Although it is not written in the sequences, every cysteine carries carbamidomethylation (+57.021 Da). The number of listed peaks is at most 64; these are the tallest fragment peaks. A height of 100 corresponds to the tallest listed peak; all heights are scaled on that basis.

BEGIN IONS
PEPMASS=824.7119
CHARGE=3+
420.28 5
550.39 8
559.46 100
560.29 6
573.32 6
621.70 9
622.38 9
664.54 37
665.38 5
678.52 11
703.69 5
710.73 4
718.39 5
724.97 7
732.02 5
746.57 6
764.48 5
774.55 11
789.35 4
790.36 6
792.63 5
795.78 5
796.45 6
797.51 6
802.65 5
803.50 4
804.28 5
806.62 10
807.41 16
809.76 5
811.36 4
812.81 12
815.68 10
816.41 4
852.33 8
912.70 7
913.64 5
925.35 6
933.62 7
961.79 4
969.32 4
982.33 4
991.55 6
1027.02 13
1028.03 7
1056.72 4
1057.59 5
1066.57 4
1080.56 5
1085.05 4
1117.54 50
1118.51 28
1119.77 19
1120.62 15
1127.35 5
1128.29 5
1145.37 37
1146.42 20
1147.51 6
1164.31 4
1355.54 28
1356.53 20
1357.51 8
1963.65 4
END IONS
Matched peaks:
420.28: y3
718.39: y6
1117.54: y10
559.46: y10++
664.54: y12++
774.55: y14++
912.70: y16++
796.45: b6
925.35: b7
982.33: b8
1145.37: b9
621.70: b10++
1355.54: b11
678.52: b11++
991.55: b17++
1027.02: b18++
1119.77: b19++
550.39: y10-H2O++
1127.35: b9-H2O
1118.51: y10 M+1
1146.42: b9 M+1
1356.53: b11 M+1
Top candidate: DLMCEFEGYPIPSSQQVAWSK
Chance of being right: 0.99
Elemental formula: C110H162N26O35S2
Error: +0.1 ppm
Bonds covered: 11 of 20
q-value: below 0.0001
Order not shown by the fragments: D1-E5, P12-Q15, Q16-V17, S20-K21

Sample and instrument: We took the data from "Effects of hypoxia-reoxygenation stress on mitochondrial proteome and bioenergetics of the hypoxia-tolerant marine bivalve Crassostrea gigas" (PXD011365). In terms of species, the sample is from Magallana gigas. The digestion used trypsin. Expect fragment mass errors of up to 0.5 m/z.